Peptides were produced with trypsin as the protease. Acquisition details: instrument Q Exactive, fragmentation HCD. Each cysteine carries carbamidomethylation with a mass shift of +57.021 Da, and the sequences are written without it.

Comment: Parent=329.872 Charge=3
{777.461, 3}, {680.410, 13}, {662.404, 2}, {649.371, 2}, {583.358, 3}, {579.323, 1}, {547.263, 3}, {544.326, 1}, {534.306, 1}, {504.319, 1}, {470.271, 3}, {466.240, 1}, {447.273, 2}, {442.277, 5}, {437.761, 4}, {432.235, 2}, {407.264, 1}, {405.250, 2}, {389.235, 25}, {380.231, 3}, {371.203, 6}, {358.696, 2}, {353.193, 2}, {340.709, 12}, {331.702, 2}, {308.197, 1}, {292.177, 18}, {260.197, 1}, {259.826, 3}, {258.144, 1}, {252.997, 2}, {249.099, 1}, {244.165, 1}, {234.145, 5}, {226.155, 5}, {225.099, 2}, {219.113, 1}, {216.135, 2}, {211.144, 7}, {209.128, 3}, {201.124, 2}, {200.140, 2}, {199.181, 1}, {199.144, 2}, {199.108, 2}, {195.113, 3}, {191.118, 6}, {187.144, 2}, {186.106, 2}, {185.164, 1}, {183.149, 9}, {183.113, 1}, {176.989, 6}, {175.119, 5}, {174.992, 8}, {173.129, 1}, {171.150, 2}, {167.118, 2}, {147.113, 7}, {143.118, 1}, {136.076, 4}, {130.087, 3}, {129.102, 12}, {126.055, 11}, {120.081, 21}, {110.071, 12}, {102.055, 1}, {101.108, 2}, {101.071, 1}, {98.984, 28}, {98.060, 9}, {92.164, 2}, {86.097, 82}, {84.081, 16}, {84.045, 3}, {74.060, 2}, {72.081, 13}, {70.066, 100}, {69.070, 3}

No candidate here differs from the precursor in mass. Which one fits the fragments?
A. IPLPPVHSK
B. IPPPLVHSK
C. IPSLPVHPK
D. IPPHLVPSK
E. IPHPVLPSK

Candidate B. b and y ions matched: 10 for A, 15 for B, 8 for C, 10 for D and 8 for E.

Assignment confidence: confident, 99%
Fragment matches: {"70.066": "P immonium", "72.081": "V immonium", "74.060": "y1++", "84.081": "K-NH3 immonium", "86.097": "L/I immonium", "101.108": "K immonium", "110.071": "H immonium", "129.102": "y1-H2O", "130.087": "y1-NH3", "147.113": "y1", "167.118": "int. PP-CO", "183.149": "a2", "186.106": "y3++", "195.113": "int. PP", "211.144": "b2", "216.135": "y2-H2O", "225.099": "int. HS", "234.145": "y2", "259.826": "y7+++", "292.177": "y8+++", "308.197": "b3", "331.702": "y6-H2O++", "340.709": "y6++", "353.193": "y3-H2O", "371.203": "y3", "380.231": "y7-H2O++", "389.235": "y7++", "405.250": "b4", "407.264": "int. PPLV", "437.761": "y8++", "447.273": "int. PLVH", "470.271": "y4", "504.319": "int. PPPLV", "534.306": "int. PLVHS", "544.326": "int. PPLVH", "583.358": "y5", "662.404": "y6-H2O", "680.410": "y6", "777.461": "y7"}